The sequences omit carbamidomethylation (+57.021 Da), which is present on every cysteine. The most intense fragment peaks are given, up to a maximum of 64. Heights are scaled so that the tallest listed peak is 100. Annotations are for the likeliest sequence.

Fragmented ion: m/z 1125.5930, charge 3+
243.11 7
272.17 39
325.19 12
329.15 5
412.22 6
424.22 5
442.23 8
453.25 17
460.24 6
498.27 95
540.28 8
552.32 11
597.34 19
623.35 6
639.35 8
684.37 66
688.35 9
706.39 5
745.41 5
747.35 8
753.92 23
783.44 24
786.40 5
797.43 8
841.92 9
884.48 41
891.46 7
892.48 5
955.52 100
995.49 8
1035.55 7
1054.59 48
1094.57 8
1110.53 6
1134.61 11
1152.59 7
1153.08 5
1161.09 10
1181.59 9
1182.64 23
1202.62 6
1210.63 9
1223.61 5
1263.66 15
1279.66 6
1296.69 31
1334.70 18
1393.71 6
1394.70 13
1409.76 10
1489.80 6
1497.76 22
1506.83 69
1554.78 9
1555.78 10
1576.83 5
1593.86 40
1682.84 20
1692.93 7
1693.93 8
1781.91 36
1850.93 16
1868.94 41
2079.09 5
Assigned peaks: 272.17 -> y(2), 498.27 -> y(4), 597.34 -> y(5), 684.37 -> y(6), 783.44 -> y(7), 884.48 -> y(8), 955.52 -> y(9), 1054.59 -> y(10), 1182.64 -> y(11), 1296.69 -> y(12), 1506.83 -> y(14), 753.92 -> y(14)(2+), 1593.86 -> y(15), 797.43 -> y(15)(2+), 1692.93 -> y(16), 460.24 -> b(5), 688.35 -> b(7), 1035.55 -> b(10), 1134.61 -> b(11), 1263.66 -> b(12), 1334.70 -> b(13), 1497.76 -> b(14), 1554.78 -> b(15), 1682.84 -> b(16), 841.92 -> b(16)(2+), 1781.91 -> b(17), 891.46 -> b(17)(2+), 1868.94 -> b(18), 2079.09 -> b(20), 1161.09 -> b(22)(2+), 1210.63 -> b(23)(2+), 1279.66 -> y(12)-NH3, 1489.80 -> y(14)-NH3, 745.41 -> y(14)-NH3(2+), 1576.83 -> y(15)-NH3, 329.15 -> b(4)-H2O, 442.23 -> b(5)-H2O, 1850.93 -> b(18)-H2O, 1152.59 -> b(22)-NH3(2+), 243.11 -> int NQ, 325.19 -> int PLN, 412.22 -> int QVSP, 453.25 -> int PLNQ, 552.32 -> int PLNQV, 623.35 -> int PLNQVA, 1555.78 -> b(15) M+1, 1693.93 -> y(16) M+1
Call: ASTSLLDPIHVEAYGQVSPLNQVATVSVPEPR, probability 99%
Mods: none
Share of listed intensity explained: 89%
Backbone bonds with an ion: 21 of 31
Protein match: Ribosome-recycling factor (frr, A0A3G8M1L0)
Position in protein: 33-64
Neutral mass: 3373.757 Da
Order taken from the database: A1-L5, L6-D7, P8-H10, P19-L20, P29-E30, P31-R32

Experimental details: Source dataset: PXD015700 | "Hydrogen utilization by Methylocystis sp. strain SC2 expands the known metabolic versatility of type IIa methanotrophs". Organism: Methylocystis hydrogenophila. Conditions of this sample: strain: SC2; material: cells. The peptides come from proteins digested with trypsin. Instrument | Q Exactive.